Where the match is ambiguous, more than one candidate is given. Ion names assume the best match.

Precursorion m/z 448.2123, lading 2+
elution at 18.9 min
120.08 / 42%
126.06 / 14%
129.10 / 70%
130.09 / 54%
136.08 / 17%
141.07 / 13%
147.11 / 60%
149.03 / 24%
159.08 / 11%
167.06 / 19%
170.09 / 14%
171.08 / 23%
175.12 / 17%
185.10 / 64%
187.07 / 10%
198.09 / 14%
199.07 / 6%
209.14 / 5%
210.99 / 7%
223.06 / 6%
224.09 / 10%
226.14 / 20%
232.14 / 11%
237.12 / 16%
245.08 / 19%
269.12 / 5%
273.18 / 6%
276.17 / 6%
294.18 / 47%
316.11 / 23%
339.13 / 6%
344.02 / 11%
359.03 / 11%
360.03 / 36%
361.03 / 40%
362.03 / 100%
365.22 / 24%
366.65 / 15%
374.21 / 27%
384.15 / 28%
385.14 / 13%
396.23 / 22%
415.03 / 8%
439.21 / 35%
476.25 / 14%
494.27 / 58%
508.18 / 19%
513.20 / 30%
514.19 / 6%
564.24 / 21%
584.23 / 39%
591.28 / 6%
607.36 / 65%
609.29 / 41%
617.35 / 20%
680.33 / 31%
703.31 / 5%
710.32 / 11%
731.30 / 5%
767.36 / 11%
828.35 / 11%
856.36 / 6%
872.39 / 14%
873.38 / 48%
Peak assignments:
147.11: y1
294.18: y2
365.22: y3
494.27: y4
609.29: y5
680.33: y6
767.36: y7
129.10: y1-H2O
130.09: y1-NH3
276.17: y2-H2O
476.25: y4-H2O
591.28: y5-H2O
198.09: b2-H2O
199.07: b2-NH3
269.12: b3-H2O
384.15: b4-H2O
385.14: b4-NH3
513.20: b5-H2O
514.19: b5-NH3
584.23: b6-H2O
731.30: b7-H2O
439.21: p-H2O^2
316.11: int. ADE
120.08: imm. F
Putative peptide: QSADEAFK (confidence 0.99)
Precursor error: +1.9 ppm; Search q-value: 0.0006; From protein: GMP synthase [glutamine-hydrolyzing] (guaA, Q577H0); Position in protein: 40-47

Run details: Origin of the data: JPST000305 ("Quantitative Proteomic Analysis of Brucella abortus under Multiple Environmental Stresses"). Taxonomy: Brucella abortus. Sample conditions: strain: 104-M; material: cells. The peptides come from proteins digested with trypsin. Mass spectrometer: Q Exactive.